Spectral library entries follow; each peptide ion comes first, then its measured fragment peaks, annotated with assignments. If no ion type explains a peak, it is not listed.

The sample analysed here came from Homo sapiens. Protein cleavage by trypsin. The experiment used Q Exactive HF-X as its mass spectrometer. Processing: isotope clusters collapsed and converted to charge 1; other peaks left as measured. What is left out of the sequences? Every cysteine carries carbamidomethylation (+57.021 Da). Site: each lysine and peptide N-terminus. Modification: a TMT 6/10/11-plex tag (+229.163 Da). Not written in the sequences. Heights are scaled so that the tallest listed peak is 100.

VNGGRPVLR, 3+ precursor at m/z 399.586
112.087 18 imm(R-NH3)
158.093 18 y1-NH3+
175.119 89 y1+
230.171 100 cleaved tag
271.177 7 y2-NH3+
329.240 14 b1+
387.272 10 y3+
443.283 8 b2+
484.325 48 y4+
500.303 7 b3+
557.326 9 b4+
696.401 7 b5-NH3+
713.426 15 b5+
851.487 13 y8-NH3+
868.512 11 y8+
1196.744 59 precursor+
How sure: 0.99

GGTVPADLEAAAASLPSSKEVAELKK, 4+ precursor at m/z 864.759
102.055 4 imm(E)
201.124 4 internal TV
230.171 31 cleaved tag
243.135 6 internal LE
284.125 34 internal PAD
358.162 3 internal DLE
376.277 10 y1+
445.262 10 b3+
516.336 7 a4+
526.253 14 internal PADLE
544.331 72 b4+
641.384 3 b5+
712.422 8 b6+
827.449 66 b7+
846.621 5 y3+
940.533 37 b8+
1046.702 5 y5+
1069.576 38 b9+
1140.614 28 b10+
1145.770 3 y6+
1211.651 10 b11+
1282.686 4 b12+
1885.182 4 y11-H2O+
1903.191 100 y11+
2016.276 14 y12+
2103.308 28 y13+
2174.345 26 y14+
2245.382 26 y15+
2316.419 18 y16+
2387.456 12 y17+
2592.414 3 b23-H2O+
3456.019 5 precursor+
How sure: 0.99

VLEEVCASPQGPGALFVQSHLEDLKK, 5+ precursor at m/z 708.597
101.071 12 imm(Q)
102.055 12 imm(E)
110.072 29 imm(H)
120.081 28 imm(F)
133.043 34 imm(C(cam))
155.082 11 internal GP
198.124 15 internal PQ-CO
226.119 50 internal PQ
230.171 57 cleaved tag
283.141 26 internal PQG
329.240 18 b1+
376.277 29 y1+
442.324 16 b2+
571.367 31 b3+
700.410 100 b4+
799.478 60 b5+
846.620 36 y3+
959.510 22 b6+
961.649 11 y4+
1030.547 14 b7+
1090.691 23 y5+
1117.579 14 b8+
1203.775 31 y6+
1340.834 35 y7+
1427.864 50 y8+
1555.928 38 y9+
1654.995 46 y10+
1802.063 54 y11+
1915.150 28 y12+
2043.208 12 y14+
2140.258 13 y15+
2197.281 30 y16+
2422.393 15 y18+
How sure: 0.99

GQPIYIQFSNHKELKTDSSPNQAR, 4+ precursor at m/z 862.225
101.071 14 imm(Q)
136.076 33 imm(Y)
175.119 41 y1+
230.171 69 cleaved tag
287.192 25 b1+
374.208 13 internal PIY
387.256 32 a2+
415.251 100 b2+
512.304 13 b3+
585.312 13 y5+
597.393 41 a4+
625.388 62 b4+
759.376 82 y7+
788.453 65 b5+
901.536 27 b6+
975.451 15 y9+
1029.597 15 b7+
1445.794 21 y11+
1932.097 27 y13+
2001.098 13 b13+
2069.156 32 y14+
2270.232 32 y16+
2417.300 41 y17+
2527.333 20 y18-H2O+
2545.358 30 y18+
2658.440 15 y19+
3254.734 14 b23-NH3+
How sure: 0.99